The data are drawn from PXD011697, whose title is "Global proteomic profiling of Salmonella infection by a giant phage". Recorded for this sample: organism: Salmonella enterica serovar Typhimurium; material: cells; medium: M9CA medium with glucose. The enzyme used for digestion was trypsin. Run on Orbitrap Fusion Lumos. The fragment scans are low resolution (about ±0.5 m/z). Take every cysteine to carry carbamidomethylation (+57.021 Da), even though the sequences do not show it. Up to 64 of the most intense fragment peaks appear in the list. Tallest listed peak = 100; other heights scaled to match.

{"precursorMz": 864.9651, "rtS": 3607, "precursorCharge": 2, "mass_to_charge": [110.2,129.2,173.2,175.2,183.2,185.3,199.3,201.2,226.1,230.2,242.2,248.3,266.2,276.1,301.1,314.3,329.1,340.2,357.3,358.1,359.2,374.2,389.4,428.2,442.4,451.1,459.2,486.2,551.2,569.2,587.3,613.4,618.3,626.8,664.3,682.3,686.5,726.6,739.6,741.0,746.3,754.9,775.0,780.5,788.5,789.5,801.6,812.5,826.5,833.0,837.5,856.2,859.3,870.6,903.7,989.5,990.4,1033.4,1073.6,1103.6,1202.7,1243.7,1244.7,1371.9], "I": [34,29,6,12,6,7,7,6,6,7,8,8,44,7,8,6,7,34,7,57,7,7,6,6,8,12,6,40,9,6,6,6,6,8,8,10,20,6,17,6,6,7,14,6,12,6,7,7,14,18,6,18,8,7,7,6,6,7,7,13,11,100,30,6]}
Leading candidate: GYHKPIM(+31.99)LAGGIGNIR
Reliability: very likely
Modifications: dioxidation on M7
Molecular formula: C76H125N23O21S
Precursor error: +0.9 ppm
Intensity explained: 49%
Bonds covered: 8 of 15
Measured neutral mass: 1727.916 Da
Peak annotations:
y12+ 1243.7
b3+ 358.1
b4+ 486.2
b3-H2O+ 340.2
imm. H 110.2
y12+ isotope 1244.7
y7+ or y13++ 686.5
parent-H2O++ 856.2
y1+ 175.2
b12-H2O++ 626.8
b13++ 664.3
b7+ 859.3
y9+ 870.6
y14++ 754.9
b3+ isotope 359.2
y10+ 1033.4
y13+ 1371.9
y4+ 459.2